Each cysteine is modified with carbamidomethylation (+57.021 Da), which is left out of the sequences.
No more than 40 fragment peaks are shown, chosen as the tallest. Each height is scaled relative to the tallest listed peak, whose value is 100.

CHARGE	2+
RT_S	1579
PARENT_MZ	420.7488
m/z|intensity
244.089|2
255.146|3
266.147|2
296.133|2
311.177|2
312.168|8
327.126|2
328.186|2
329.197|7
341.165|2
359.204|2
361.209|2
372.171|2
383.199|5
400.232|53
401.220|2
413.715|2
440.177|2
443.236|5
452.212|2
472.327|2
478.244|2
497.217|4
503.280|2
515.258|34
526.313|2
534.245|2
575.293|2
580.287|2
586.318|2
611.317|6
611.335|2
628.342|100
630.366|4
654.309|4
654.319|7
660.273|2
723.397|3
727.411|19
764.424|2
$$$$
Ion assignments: 255.146 = y2-NH3, 312.168 = y3-NH3, 328.186 = int(VID), 329.197 = y3, 400.232 = y4, 515.258 = y5, 611.317 = y6-NH3, 628.342 = y6, 727.411 = y7
Proposed peptide: LVIDAGPR
Reliability: 99%
Modifications: none
Molecular formula: C37H65N11O11
Mass error: -4.1 ppm
Bond coverage: 5 of 7
Neutral mass: 839.483 Da
Order taken from the database: G6-R8

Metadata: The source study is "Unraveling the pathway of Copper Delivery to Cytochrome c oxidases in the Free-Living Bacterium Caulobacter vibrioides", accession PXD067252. Source organism: Caulobacter vibrioides NA1000. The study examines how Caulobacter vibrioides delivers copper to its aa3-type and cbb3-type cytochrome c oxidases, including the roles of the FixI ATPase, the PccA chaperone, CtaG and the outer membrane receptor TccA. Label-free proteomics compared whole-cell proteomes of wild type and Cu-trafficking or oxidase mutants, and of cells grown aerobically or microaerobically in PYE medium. Conditions of this sample: strain: NA1000; material: whole cells. Proteins were subjected to digestion with trypsin. Note that the instrument was timsTOF Pro.